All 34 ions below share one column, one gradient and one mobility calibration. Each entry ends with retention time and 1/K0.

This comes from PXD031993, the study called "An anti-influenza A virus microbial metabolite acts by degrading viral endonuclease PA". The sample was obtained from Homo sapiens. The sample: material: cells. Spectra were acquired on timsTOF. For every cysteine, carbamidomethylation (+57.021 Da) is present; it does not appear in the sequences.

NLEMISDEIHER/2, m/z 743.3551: 38.7 min, 1/K0 1.041
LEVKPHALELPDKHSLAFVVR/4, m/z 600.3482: 48.7 min, 1/K0 0.957
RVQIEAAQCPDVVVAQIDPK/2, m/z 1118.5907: 48.6 min, 1/K0 1.247
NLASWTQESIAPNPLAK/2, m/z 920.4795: 62.2 min, 1/K0 1.145
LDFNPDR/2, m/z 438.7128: 25.2 min, 1/K0 0.784
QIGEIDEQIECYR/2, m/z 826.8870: 43.5 min, 1/K0 1.064
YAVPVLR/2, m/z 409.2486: 38.2 min, 1/K0 0.775
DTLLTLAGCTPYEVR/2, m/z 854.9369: 66.1 min, 1/K0 1.092
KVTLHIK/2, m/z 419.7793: 9.1 min, 1/K0 0.809
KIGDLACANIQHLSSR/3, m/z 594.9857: 32.2 min, 1/K0 0.913
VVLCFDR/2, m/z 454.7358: 37.4 min, 1/K0 0.817
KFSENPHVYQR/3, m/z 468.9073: 9.5 min, 1/K0 0.817
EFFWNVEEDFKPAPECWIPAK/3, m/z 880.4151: 81.1 min, 1/K0 0.976
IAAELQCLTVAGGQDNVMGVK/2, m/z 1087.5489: 60.7 min, 1/K0 1.222
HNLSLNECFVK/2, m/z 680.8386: 33.5 min, 1/K0 0.977
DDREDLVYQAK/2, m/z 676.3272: 20.1 min, 1/K0 0.972
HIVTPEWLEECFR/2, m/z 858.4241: 65.9 min, 1/K0 1.097
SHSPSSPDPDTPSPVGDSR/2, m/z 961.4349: 14.2 min, 1/K0 1.137
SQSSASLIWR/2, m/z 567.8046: 38.6 min, 1/K0 0.882
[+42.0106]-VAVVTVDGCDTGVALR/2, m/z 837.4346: 27.0 min, 1/K0 1.119
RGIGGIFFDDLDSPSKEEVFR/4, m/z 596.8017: 65.2 min, 1/K0 0.878
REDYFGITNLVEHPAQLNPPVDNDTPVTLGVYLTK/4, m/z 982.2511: 80.4 min, 1/K0 0.965
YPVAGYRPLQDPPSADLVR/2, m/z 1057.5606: 47.9 min, 1/K0 1.285
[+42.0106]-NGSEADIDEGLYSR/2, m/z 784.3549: 40.1 min, 1/K0 1.028
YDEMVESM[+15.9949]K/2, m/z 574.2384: 13.0 min, 1/K0 0.895
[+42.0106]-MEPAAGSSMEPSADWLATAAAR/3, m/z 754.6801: 78.8 min, 1/K0 1.042
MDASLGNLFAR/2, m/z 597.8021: 59.7 min, 1/K0 0.921
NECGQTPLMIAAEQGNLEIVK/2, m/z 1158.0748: 69.0 min, 1/K0 1.271
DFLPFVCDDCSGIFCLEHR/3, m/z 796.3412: 81.8 min, 1/K0 1.002
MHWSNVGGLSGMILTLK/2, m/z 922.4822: 73.7 min, 1/K0 1.155
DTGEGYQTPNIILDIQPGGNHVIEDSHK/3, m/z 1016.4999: 58.9 min, 1/K0 1.052
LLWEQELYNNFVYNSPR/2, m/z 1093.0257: 75.1 min, 1/K0 1.221
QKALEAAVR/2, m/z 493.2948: 9.7 min, 1/K0 0.862
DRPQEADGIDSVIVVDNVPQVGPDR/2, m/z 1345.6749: 59.8 min, 1/K0 1.349